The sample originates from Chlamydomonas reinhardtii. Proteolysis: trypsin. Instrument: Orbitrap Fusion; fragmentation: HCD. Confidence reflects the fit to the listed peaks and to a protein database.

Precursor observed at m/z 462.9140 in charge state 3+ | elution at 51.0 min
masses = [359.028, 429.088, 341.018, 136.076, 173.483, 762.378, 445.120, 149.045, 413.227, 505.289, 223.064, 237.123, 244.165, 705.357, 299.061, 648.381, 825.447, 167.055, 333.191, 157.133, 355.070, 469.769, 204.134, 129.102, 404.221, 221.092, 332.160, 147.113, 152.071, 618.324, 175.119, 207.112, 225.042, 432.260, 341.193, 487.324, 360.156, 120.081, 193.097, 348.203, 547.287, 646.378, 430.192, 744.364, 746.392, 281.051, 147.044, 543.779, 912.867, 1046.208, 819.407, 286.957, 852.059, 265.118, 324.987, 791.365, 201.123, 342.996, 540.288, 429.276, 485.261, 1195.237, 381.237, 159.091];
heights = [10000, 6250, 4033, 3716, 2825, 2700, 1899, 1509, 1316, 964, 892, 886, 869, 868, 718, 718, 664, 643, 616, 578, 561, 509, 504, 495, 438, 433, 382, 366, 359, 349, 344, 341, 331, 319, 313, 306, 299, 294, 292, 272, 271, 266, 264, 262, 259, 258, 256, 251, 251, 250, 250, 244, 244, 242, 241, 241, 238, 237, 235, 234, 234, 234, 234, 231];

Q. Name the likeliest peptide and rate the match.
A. [Acetyl]-ATYALPLHHHGK (almost certain)

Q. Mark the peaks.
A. 129.102 [y1-H2O+]; 136.076 [Imm-Y]; 147.113 [y1+]; 204.134 [y2+]; 341.193 [y3+]; 360.156 [b3-H2O+]; 413.227 [y7++]; 469.769 [y8++]; 505.289 [y9++]; 825.447 [y7+]
Likely interfering peptide: YGSADVWK/2 at m/z 463.22, with 221.092 [b2+]; 333.191 [y2+]; 432.260 [y3+]; 547.287 [y4+]; 618.324 [y5+]; 705.357 [y6+]; 762.378 [y7+]